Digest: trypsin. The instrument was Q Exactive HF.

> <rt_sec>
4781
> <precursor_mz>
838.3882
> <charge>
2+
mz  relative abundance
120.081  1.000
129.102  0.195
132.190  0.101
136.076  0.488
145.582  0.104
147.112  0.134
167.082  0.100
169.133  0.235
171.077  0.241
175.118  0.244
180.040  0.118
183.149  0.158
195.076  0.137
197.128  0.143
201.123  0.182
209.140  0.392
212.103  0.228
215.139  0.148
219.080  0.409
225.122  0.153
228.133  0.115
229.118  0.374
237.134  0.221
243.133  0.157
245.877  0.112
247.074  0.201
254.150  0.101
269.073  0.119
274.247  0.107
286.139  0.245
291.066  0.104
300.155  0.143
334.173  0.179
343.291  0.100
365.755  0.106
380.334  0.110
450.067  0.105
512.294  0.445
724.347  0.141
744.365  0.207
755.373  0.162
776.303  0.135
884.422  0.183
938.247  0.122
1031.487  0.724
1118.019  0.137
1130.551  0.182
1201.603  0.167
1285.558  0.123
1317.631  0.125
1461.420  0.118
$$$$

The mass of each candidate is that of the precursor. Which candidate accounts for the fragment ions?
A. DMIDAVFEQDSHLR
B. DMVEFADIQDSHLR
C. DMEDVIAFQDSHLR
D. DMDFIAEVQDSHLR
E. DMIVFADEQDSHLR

A, i.e. DMIDAVFEQDSHLR.

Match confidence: 0.99
Peak assignments:
F immonium	120.081
y1	175.118
a2	219.080
b2	247.074
internal-DAV	286.139
internal-IDA	300.155
y4	512.294
y6	755.373
y7	884.422
y8	1031.487
y9	1130.551
y10	1201.603